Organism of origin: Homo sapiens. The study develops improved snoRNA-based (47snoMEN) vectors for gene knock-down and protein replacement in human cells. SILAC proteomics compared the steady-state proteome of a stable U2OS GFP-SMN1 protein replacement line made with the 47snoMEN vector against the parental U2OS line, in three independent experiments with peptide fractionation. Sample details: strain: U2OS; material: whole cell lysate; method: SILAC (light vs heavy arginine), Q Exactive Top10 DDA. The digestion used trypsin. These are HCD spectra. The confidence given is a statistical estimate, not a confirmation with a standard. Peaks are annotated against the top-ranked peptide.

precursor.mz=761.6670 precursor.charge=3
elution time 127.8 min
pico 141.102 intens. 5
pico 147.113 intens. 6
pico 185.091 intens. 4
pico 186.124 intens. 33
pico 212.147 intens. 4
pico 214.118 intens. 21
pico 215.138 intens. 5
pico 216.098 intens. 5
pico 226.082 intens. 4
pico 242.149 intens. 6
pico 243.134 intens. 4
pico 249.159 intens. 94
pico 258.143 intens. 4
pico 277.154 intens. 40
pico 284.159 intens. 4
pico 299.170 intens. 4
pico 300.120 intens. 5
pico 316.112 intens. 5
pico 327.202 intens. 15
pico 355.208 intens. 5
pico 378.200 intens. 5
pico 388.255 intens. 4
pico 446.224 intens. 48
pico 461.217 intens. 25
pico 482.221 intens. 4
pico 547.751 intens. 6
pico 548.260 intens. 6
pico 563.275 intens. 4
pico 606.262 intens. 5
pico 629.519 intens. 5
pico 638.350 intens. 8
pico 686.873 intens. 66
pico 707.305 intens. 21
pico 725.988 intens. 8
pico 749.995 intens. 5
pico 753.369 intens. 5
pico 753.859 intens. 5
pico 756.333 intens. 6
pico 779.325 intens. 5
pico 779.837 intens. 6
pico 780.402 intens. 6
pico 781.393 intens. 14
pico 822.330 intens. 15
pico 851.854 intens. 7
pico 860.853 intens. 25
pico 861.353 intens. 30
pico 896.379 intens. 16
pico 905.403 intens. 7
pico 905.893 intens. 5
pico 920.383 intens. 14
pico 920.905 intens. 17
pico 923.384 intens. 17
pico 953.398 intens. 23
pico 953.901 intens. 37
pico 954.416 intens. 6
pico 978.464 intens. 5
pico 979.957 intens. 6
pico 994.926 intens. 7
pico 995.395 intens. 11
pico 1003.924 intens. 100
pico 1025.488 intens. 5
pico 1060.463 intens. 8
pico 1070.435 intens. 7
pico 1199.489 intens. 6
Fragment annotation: 147.113 -> y1, 446.224 -> y4, 606.262 -> y5, 707.305 -> y6, 822.330 -> y7, 923.384 -> y8, 1070.435 -> y9, 1199.489 -> y10, 779.325 -> y13^2, 860.853 -> y14^2, 896.379 -> y15^2, 953.398 -> y16^2, 1003.924 -> y17^2, 1060.463 -> y18^2, 277.154 -> b2, 378.200 -> b3, 563.275 -> b5, 851.854 -> y14-H2O^2, 994.926 -> y17-H2O^2, 779.837 -> b13-H2O^2, 249.159 -> a2, 185.091 -> PS internal, 215.138 -> LT internal, 216.098 -> TN internal, 300.120 -> PSD internal, 861.353 -> y14^2 M+1, 953.901 -> y16^2 M+1
Match: YLTNAYSRDEFTN(deam)TC(cam)PSDK, probability 99%
Explained intensity: 60%
Protein: Chloride intracellular channel protein 4 (CLIC4, Q9Y696)
Measured neutral mass: 2281.979 Da